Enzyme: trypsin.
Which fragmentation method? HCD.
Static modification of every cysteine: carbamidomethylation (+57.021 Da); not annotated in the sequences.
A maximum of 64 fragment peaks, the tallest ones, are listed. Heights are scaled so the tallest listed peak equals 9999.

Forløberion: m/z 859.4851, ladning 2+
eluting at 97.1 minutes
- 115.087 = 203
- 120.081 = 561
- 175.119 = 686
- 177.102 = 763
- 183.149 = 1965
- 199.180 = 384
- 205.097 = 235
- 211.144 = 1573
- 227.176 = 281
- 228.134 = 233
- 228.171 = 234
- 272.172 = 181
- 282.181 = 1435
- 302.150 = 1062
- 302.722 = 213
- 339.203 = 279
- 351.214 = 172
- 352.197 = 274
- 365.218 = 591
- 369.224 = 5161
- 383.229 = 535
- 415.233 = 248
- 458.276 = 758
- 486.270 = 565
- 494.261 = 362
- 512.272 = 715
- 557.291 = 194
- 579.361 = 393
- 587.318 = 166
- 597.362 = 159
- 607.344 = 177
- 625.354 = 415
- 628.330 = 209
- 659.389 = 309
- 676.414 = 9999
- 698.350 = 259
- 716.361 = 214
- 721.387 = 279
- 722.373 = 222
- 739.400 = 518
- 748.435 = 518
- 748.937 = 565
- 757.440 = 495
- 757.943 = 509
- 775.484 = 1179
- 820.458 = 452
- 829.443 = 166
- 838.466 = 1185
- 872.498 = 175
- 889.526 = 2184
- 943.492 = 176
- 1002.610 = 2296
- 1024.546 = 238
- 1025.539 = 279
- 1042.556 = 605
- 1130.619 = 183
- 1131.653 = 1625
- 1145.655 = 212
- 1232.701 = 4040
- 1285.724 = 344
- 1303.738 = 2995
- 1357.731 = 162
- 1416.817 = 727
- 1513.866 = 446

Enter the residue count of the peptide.
Residue count: 16.

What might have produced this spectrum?
GFPLATQ(deam)LNVPPLPPR
Certainty: 99%

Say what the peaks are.
Imm-F = 120.081, y1 = 175.119, a2 = 177.102, internal PL-CO = 183.149, b2 = 205.097, internal PL = 211.144, internal LN = 228.134, y2 = 272.172, internal PLA = 282.181, b3 = 302.150, y3-H2O = 351.214, y3-NH3 = 352.197, y3 = 369.224, internal PLAT = 383.229, b4 = 415.233, a5 = 458.276, b5 = 486.270, internal PLATQ(deam) = 512.272, y5 = 579.361, b6 = 587.318, internal PLATQ(deam)L = 625.354, y6-NH3 = 659.389, y6 = 676.414, b7-H2O = 698.350, b7 = 716.361, y14-H2O(2+) = 748.435, y14-H2O(2+) 13C = 748.937, y14(2+) = 757.440, y14(2+) 13C = 757.943, y7 = 775.484, b8 = 829.443, y8-NH3 = 872.498, y8 = 889.526, b9 = 943.492, y9 = 1002.610, b10-H2O = 1024.546, b10-NH3 = 1025.539, b10 = 1042.556, y10 = 1131.653, y11 = 1232.701, y12-H2O = 1285.724, y12 = 1303.738, y13 = 1416.817, y14 = 1513.866

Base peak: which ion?
The ion observed at m/z 676.414 is y6. It represents the last 6 residues (PPLPPR), charge 1+.